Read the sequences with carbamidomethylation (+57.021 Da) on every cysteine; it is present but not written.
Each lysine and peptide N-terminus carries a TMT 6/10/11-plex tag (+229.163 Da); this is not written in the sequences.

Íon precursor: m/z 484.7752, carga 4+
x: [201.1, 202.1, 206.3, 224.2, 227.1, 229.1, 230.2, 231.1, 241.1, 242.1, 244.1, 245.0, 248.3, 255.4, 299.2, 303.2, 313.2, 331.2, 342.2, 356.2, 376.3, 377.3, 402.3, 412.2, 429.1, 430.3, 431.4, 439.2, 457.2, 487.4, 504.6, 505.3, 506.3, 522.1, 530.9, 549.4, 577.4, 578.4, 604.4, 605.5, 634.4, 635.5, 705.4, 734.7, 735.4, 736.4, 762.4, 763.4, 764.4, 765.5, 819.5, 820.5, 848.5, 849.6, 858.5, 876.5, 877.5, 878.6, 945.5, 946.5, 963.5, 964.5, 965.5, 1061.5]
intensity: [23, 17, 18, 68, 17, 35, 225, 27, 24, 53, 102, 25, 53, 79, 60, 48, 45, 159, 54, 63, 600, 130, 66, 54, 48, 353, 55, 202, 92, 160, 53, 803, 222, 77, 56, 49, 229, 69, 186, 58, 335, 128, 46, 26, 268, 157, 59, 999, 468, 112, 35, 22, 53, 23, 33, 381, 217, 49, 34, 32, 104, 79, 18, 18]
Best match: TVFGELPSGGGTVEK (99%)
Elemental formula: C81[13C]8H144N18[15N]2O27
Error: -0.1 ppm
Explained intensity: 73%
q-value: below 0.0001
From protein: Galactose mutarotase (Galm, Q8K157)
Protein positions: 7-21
Neutral mass: 1935.072 Da
Order not fixed by the main ion series: L6-P7, S8-G9
Matched peaks: 303.2 a1+, 331.2 b1+, 376.3 y1+, 377.3 y1+ iso1, 402.3 a2+, 412.2 b2-H2O+, 430.3 b2+, 431.4 b2+ iso1, 487.4 b7++ or y2-H2O+, 505.3 y2+, 506.3 y2+ iso1, 549.4 a3+, 577.4 b3+, 604.4 y3+, 605.5 y3+ iso1, 634.4 b4+, 635.5 b4+ iso1, 705.4 y4+, 735.4 a5+, 762.4 y5+, 763.4 b5+, 764.4 b5+ iso1, 819.5 y6+, 820.5 y6+ iso1, 848.5 a6+, 876.5 y7+ or b6+, 963.5 y8+, 964.5 y8+ iso1

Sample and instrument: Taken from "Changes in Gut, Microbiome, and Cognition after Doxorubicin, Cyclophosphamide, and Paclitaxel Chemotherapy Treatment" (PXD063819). The sample analysed here came from Mus musculus. Proteolytic enzyme: trypsin. Data were collected on Orbitrap Eclipse. Fragment m/z values are accurate only to about 0.5.